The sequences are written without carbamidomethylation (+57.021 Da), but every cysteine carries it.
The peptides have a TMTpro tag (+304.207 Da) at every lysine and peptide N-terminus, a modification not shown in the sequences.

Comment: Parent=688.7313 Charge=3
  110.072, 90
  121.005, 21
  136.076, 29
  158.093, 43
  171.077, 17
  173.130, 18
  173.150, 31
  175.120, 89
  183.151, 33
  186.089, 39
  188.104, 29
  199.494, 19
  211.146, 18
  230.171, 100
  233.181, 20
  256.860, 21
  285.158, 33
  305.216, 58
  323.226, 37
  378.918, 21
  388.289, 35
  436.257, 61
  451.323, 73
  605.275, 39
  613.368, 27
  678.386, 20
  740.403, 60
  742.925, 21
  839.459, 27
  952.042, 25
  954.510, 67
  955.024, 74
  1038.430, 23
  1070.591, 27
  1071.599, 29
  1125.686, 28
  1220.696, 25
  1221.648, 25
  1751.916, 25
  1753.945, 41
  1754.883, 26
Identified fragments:
| m/z | ion |
|---|---|
| 305.216 | cleaved tag |
| 436.257 | b1 |
| 451.323 | y1 |
| 613.368 | b5²⁺ |
| 678.386 | b3 |
| 740.403 | y3 |
| 742.925 | b7²⁺ |
| 839.459 | y4 |
| 954.510 | y5 |
Match: MLEKDVCEK, 99%
Modified residues: only the fixed ones; Calculated monoisotopic mass: 2063.1577 Da; Precursor mass error: +7.0 ppm; Bonds covered: 7 of 8; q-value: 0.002; Protein: Protein RUFY3 (Rufy3, Q9D394); Residues: 379-387; Observed mass: 2063.172 Da; Order taken from the database: L2-E3

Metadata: Biological source: Mus musculus. Recorded for this sample: material: medial prefrontal cortex. Cleavage enzyme: trypsin. Data acquired on Orbitrap Fusion Lumos.